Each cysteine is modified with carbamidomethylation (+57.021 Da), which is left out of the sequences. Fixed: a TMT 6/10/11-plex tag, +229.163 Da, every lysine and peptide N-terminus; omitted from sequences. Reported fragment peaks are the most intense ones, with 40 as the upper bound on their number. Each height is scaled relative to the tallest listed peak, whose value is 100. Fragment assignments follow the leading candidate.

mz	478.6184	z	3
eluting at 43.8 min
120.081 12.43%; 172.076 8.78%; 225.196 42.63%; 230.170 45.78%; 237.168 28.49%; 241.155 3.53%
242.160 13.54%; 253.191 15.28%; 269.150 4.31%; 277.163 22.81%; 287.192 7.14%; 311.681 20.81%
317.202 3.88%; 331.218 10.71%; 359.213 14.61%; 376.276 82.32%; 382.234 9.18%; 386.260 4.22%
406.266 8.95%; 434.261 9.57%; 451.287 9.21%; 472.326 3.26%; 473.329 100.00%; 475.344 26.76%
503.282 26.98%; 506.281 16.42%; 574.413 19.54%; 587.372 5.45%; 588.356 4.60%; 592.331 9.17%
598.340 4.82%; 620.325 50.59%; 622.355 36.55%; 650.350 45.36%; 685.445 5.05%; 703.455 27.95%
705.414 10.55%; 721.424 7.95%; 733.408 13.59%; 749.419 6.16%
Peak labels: 376.28 = y(1), 473.33 = y(2), 237.17 = y(2)++, 588.36 = y(3), 359.21 = b(1), 506.28 = b(2), 620.33 = b(3), 733.41 = b(4), 331.22 = a(1), 592.33 = a(3), 705.41 = a(4), 120.08 = F immonium, 230.17 = whole tag
Match: EFNLLDPK
Assignment confidence: high
Modified residues: only the fixed ones
Formula: C61[13C]8H110N12[15N]2O18
Calculated mass: 1432.8332 Da
Precursor mass error: +0.1 ppm
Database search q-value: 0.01
Protein's organism: Rattus norvegicus
Precursor neutral mass: 1432.833 Da
Residues whose order the peaks leave open: none

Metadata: Species: Rattus norvegicus. Sample conditions: material: whole brain. Proteolytic enzyme: trypsin. Recorded with HCD fragmentation (instrument: Orbitrap Fusion).